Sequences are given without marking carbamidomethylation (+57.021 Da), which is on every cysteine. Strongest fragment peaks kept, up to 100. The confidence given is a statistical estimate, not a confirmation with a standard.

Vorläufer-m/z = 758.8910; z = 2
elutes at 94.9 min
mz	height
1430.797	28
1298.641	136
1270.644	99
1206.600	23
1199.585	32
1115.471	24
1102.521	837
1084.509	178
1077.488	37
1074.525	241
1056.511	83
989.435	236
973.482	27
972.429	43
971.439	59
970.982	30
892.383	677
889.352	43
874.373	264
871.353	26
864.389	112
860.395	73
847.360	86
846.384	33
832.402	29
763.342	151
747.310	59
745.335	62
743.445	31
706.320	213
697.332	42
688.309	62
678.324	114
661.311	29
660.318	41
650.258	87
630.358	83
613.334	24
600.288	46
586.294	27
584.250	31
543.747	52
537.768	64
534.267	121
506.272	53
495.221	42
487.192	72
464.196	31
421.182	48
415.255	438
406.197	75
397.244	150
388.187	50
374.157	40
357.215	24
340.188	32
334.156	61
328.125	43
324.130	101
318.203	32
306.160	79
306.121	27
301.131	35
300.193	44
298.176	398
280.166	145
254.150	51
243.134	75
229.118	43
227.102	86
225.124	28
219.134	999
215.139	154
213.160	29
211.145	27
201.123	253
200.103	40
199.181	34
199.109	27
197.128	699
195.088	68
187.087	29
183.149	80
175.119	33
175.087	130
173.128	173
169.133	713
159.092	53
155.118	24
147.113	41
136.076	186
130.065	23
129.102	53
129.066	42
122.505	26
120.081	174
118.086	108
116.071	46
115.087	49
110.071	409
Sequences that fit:
1. EIYYHGEPIPVTV	firm, 99%
PTMs: none
Precursor error: +4.3 ppm
Intensity explained: 77%
Protein match: S-arrestin (SAG, P08168)
Specificity: one end was not made by the enzyme
Fragment annotation:
118.086  y1
219.134  y2
318.203  y3
415.255  y4
243.134  b2
406.197  b3
706.320  b5
763.342  b6
892.383  b7
989.435  b8
495.221  b8++
1102.521  b9
600.288  b10++
1298.641  b11
201.123  y2-H2O
300.193  y3-H2O
397.244  y4-H2O
225.124  b2-H2O
388.187  b3-H2O
688.309  b5-H2O
745.335  b6-H2O
874.373  b7-H2O
1084.509  b9-H2O
215.139  a2
678.324  a5
864.389  a7
1074.525  a9
1270.644  a11
169.133  int PV-CO
183.149  int PI-CO
195.088  int HG
197.128  int PV
199.109  int EP-CO
211.145  int PI
227.102  int EP
280.166  int PVT-H2O
298.176  int PVT
301.131  int YH
306.121  int HGE-H2O
324.130  int HGE
340.188  int EPI
421.182  int HGEP
464.196  int YYH
487.192  int YHGE
110.071  H immonium
136.076  Y immonium

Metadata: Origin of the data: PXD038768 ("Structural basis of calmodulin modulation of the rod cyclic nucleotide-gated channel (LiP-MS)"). This one is from Bos taurus. Cleaved with trypsin. Setup: Orbitrap Exploris 480, HCD.